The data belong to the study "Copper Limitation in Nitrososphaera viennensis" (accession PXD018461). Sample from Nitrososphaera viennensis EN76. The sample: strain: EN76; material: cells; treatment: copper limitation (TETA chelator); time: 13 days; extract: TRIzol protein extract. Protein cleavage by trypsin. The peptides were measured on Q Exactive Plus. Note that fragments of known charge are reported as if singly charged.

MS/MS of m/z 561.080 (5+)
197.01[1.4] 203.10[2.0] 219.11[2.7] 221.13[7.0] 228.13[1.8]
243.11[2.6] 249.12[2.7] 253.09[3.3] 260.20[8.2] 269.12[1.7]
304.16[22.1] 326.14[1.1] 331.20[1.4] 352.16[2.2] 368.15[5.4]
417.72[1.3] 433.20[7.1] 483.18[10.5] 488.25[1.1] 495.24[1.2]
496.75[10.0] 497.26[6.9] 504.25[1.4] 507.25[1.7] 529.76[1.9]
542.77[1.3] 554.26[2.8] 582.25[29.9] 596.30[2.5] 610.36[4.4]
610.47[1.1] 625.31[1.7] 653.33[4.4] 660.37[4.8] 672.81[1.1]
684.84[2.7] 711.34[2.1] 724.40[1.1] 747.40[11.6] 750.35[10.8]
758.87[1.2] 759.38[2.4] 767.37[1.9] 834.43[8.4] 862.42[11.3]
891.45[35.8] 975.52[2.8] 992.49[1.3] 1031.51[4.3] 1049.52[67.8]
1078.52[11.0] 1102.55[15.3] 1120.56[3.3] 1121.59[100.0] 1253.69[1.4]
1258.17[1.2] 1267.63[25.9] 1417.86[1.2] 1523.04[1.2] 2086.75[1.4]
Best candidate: TEHDVPAKEAINQTFAGTGSSVKEER (prob. 99%)
Modified residues: none
Elemental formula: C118H189N35O44
Theoretical neutral mass: 2800.3628 Da
Protein: Putative 4Fe-4S ferredoxin iron-sulfur binding domain protein (NVIE_023810, A0A060HU55)
Protein positions: 91-116
Neutral mass: 2800.364 Da
Fragment ions:
  304.16 y2+
  433.20 y3+
  660.37 y5+
  747.40 y6+
  834.43 y7+
  417.72 y7++
  891.45 y8+
  992.49 y9+
  496.75 y9++
  1049.52 y10+
  1120.56 y11+
  1267.63 y12+
  684.84 y13++
  368.15 b3+
  483.18 b4+
  582.25 b5+
  750.35 b7+
  504.25 b9++
  1078.52 b10+
  596.30 b11++
  653.33 b12++
  1031.51 y10-H2O+
  1102.55 y11-H2O+
  625.31 y12-H2O++
  495.24 b9-H2O++
  758.87 b14-H2O++
  203.10 a2+
  219.11 int. FA
  221.13 int. TF-CO
  228.13 int. IN
  243.11 int. NQ
  249.12 int. TF
  253.09 int. HD
  352.16 int. HDV
  610.36 int. PAKEAI